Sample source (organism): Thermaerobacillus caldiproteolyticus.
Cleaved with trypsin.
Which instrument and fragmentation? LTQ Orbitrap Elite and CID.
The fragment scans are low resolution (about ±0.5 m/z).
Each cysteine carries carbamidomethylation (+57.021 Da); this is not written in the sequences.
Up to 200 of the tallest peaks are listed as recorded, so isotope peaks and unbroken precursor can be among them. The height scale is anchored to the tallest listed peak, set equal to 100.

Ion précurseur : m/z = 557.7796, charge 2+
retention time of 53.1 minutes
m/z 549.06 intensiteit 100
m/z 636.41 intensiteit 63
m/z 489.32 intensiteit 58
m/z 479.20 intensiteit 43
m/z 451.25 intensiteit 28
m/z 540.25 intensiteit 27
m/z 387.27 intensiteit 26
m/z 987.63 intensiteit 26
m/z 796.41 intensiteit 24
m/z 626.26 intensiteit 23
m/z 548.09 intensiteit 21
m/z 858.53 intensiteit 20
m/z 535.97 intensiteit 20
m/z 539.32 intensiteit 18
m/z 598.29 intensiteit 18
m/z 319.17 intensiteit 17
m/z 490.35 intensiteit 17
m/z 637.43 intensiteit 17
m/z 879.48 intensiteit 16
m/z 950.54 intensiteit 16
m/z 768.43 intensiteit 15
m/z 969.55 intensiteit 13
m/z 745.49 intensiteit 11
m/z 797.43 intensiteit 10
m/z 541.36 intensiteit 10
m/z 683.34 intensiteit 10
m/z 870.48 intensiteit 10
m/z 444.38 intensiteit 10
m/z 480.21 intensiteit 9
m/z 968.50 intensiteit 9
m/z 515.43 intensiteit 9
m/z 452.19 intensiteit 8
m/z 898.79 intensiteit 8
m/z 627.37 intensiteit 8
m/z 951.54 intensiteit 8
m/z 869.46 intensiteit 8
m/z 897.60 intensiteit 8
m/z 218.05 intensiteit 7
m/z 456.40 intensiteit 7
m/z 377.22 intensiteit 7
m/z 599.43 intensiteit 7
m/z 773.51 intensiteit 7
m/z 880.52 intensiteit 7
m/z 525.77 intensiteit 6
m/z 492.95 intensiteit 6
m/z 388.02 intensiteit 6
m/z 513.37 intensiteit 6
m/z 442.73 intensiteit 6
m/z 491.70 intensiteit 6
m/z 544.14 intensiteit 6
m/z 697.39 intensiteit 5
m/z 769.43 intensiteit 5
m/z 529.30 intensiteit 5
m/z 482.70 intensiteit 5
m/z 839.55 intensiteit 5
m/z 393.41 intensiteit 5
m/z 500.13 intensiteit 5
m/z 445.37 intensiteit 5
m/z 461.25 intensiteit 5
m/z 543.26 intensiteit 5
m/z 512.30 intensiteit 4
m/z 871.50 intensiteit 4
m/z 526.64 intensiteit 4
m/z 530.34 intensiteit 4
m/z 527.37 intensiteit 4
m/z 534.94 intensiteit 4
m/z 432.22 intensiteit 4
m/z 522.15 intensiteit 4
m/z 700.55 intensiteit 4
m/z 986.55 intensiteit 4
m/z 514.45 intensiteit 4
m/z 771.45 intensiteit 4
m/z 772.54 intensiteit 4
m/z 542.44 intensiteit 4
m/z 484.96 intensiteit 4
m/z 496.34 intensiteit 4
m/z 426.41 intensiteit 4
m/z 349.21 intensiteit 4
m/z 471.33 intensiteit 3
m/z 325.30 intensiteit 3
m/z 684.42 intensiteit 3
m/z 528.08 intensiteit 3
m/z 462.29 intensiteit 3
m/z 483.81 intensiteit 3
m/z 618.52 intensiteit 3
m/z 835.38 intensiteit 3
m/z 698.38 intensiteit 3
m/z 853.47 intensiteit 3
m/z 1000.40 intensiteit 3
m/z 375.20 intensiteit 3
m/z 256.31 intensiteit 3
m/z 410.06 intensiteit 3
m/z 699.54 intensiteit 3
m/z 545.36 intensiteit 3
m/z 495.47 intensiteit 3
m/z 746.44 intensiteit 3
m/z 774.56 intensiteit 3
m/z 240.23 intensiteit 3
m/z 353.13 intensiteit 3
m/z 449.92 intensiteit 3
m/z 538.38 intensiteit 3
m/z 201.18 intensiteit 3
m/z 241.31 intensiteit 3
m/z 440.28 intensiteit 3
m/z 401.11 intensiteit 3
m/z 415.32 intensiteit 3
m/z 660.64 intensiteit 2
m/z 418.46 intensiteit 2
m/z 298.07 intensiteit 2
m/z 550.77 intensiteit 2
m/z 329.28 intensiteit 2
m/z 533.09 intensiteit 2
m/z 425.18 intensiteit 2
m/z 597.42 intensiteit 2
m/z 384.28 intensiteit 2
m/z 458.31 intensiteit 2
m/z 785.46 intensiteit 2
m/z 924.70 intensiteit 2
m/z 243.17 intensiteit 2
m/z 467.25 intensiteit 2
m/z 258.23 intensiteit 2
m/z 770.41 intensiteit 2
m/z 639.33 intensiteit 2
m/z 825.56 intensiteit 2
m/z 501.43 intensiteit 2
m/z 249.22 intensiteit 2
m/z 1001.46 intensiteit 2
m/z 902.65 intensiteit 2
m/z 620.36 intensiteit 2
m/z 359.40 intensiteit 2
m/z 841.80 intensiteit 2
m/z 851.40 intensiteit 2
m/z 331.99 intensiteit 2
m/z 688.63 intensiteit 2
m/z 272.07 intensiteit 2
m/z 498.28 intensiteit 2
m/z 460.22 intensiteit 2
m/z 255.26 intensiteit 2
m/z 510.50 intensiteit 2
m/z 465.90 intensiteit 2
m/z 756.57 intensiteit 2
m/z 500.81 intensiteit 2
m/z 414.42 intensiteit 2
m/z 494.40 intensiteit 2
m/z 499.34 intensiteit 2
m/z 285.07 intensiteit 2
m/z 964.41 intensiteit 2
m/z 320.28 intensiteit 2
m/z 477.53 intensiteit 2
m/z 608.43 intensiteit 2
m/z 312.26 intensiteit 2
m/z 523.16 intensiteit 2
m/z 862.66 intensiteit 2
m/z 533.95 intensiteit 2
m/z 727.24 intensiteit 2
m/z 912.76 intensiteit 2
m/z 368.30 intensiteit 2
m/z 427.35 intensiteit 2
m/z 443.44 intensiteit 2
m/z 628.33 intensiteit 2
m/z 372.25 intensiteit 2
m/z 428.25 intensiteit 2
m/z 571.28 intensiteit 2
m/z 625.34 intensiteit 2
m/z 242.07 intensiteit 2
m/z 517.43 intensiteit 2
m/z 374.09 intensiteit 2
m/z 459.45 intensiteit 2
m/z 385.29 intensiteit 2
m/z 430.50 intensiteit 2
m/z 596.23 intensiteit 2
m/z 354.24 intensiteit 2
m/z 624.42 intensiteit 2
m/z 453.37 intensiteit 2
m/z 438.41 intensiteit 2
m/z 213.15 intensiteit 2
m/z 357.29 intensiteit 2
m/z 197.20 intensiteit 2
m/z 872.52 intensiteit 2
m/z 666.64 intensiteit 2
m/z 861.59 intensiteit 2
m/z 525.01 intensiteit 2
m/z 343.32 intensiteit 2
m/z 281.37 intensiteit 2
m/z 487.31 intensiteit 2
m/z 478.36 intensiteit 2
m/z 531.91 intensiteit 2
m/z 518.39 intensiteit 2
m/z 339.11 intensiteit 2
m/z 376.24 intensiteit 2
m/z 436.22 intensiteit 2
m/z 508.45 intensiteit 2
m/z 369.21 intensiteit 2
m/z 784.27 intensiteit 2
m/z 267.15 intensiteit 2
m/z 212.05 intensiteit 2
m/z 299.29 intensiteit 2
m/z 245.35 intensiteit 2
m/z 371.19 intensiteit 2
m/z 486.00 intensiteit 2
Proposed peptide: [Gln->pyro-Glu]-QTEHFGITAK
Match probability: 99%
Modifications: cyclisation to pyroglutamate on the N-terminus
Chemical formula: C50H75N13O16
Monoisotopic mass: 1113.5455 Da
Error: -0.7 ppm
Bond coverage: 6 of 9
Protein: Polyamine aminopropyltransferase (speE, A0A7W0BXX1)
Protein positions: 9-18
Species: Thermaerobacillus caldiproteolyticus
Measured neutral mass: 1113.545 Da
Order not fixed by the main ion series: Q1-E3, T8-A9
Fragment annotation:
parent-H2O++	549.06
y6+	636.41
y5+	489.32
b4+	479.20
a4+	451.25
y7++	387.27
b7+	796.41
b5+	626.26
a5+	598.29
y3+	319.17
y5+ iso1	490.35
y6+ iso1	637.43
b8-H2O+	879.48
b9-H2O+	950.54
a7+	768.43
b7+ iso1	797.43
b6+	683.34
b4+ iso1	480.21
b9+	968.50
b5+ iso1	627.37
b9-H2O+ iso1	951.54
y7+	773.51
b8-H2O+ iso1	880.52
b4-H2O+	461.25
y4+	432.22
y9-NH3+	986.55
y5-H2O+	471.33
b6+ iso1	684.42
y7+ iso1	774.56
y2-NH3+	201.18